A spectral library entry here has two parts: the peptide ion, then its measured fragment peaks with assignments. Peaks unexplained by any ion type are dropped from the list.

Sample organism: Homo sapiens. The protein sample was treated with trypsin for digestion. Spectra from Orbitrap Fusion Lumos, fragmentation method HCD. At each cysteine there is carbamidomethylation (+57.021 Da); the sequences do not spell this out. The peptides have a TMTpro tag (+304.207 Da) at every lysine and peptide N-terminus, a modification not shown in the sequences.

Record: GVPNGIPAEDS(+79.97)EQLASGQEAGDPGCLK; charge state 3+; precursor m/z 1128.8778
298.138 / 4% [int(PAE)]
305.213 / 4% [tag ion]
315.111 / 4% [int(PGC)]
362.235 / 8% [b1]
413.165 / 4% [int(PAED)]
433.308 / 8% [a2]
439.757 / 9% [y5(2+)]
451.319 / 36% [y1]
461.303 / 48% [b2]
564.403 / 13% [y2]
672.398 / 5% [b4]
724.433 / 7% [y3]
729.419 / 14% [b5]
781.454 / 9% [y4]
814.509 / 15% [a6]
825.478 / 4% [b6-17]
842.503 / 56% [b6]
878.506 / 100% [y5]
993.535 / 6% [y6]
1050.555 / 18% [y7]
1121.591 / 14% [y8]
1250.630 / 4% [y9]
1522.748 / 4% [y12]
1523.746 / 5% [y12 isotope]
1593.781 / 4% [y13]
Est. probability: 98%